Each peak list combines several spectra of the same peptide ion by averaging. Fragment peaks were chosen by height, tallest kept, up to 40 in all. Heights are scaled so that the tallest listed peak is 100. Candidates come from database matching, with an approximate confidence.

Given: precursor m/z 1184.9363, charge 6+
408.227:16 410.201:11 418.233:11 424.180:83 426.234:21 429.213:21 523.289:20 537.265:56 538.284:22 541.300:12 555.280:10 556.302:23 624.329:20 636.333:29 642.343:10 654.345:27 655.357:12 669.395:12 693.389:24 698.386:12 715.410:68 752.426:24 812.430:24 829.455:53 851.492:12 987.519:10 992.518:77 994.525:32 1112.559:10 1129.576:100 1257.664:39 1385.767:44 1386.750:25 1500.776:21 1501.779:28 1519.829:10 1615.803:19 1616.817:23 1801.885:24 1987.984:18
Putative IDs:
* ESGPALVKPTQTLTLTC(cam)TFSGFSLSTAGM(ox)SVGWIRQPPGKALEWLADIWWDDKKHYNPSLKDR [0.30]
* ESGPALVKPTQTLTLTC(cam)TFSGFSLSTAGMSVGW(ox)IRQPPGKALEWLADIWWDDKKHYNPSLKDR [0.10]
* ESGPALVKPTQTLTLTC(cam)TFSGFSLSTAGMSVGWIRQPPGKALEW(ox)LADIWWDDKKHYNPSLKDR [0.10]
* another sequence or form [0.50]
Explained peaks for the leading candidate:
418.23	y3+
424.18	b5-H2O+
429.21	internal LEW
537.27	b6-H2O+
541.30	internal PTQTL
555.28	b6+
636.33	b7-H2O+
642.34	internal PTQTLT
654.35	b7+
655.36	b7+ iso1
693.39	y11++
698.39	y6-NH3+
715.41	y6+
812.43	y7-NH3+
829.46	y7+
992.52	y8+
1112.56	y9-NH3+
1129.58	y9+
1257.66	y10+
1385.77	y11+
1386.75	y11+ iso1
1500.78	y12+
1501.78	y12+ iso1
1519.83	b15-NH3+
1615.80	y13+
1616.82	y13+ iso1
1801.89	y14+
1987.98	y15+

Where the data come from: Ion dissociation was performed by HCD.